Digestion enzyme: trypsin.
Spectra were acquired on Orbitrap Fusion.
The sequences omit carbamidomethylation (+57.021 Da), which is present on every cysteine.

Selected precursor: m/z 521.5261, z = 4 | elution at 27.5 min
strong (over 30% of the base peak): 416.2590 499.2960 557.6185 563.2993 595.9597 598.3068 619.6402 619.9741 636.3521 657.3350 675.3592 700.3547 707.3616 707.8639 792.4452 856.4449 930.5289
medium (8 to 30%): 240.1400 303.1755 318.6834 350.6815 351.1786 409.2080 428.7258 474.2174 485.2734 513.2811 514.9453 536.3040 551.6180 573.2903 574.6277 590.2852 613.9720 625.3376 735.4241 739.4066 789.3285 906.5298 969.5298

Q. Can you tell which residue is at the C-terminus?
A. It is arginine (R).

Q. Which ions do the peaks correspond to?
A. y3 +GAR 303.1755; y4 +I 416.2590; y5 +M[Oxidation] 563.2993; y6 +H 700.3547; y6(2+) 350.6815; y8 +GV 856.4449; y8(2+) 428.7258; y9 +L 969.5298; y9(2+) 485.2734; y13(2+) 707.3616; y15(3+) +EK 557.6185; y16(3+) +D 595.9597; y17(3+) +A 619.6402; y18(3+) +L 657.3350; y5-64 499.2960; y6-64 636.3521; y6-64(2+) 318.6834; y7-64 735.4241; y8-64 792.4452; y13-64(2+) 675.3592; int DEKT 474.2174; y17(3+) isotope 619.9741; y13(2+) isotope 707.8639

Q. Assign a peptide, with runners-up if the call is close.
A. ILADEKTDEVLGVHM[Oxidation]IGAR
Probability correct: 0.99

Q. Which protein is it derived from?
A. Dihydrolipoyl dehydrogenase (SAMN02927916_1780, A0ABY0LPA3, Flavobacterium anhuiense), residues 399 to 417; it is shared, with other genes numbering 2.

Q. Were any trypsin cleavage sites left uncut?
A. 1 altogether: after K6.